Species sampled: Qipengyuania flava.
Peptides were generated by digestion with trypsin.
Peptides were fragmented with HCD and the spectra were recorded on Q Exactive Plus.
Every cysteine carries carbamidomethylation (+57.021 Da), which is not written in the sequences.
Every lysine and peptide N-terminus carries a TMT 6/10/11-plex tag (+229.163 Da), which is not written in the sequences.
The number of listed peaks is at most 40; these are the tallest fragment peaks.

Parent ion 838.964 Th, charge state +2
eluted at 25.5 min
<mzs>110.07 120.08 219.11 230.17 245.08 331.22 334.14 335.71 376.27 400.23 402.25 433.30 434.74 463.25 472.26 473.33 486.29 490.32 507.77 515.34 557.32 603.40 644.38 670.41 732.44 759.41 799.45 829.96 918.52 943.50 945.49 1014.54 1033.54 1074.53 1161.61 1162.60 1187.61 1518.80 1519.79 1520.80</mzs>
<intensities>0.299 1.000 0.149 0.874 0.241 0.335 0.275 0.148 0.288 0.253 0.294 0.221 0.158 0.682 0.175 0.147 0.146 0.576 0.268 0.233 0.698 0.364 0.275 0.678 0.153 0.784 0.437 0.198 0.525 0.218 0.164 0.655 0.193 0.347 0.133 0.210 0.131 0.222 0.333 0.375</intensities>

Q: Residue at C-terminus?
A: Lysine, symbol K.

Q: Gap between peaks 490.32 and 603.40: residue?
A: Gap 113.08: leucine or isoleucine (L/I), residue mass 113.08.

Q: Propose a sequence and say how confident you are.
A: TALEDWEIGGK 0.99

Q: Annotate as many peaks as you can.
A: 230.17 whole tag, 759.41 b5, 490.32 y3, 918.52 y6, 603.40 y4, 1074.53 b7, 331.22 b1, 402.25 b2, 376.27 y1, 644.38 b4, 515.34 b3, 433.30 y2, 1162.60 y8, 829.96 precursor-H2O²⁺, 1033.54 y7, 945.49 b6, 732.44 y5, 1187.61 b8

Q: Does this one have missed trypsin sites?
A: No missed sites.

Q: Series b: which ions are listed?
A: b1, b2, b3, b4, b5, b6, b7 and b8.

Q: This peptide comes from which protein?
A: Cytochrome P450 (D0Y83_00765, A0A222ERR5), residues 311 to 321; the same sequence is also encoded elsewhere (other genes: 2).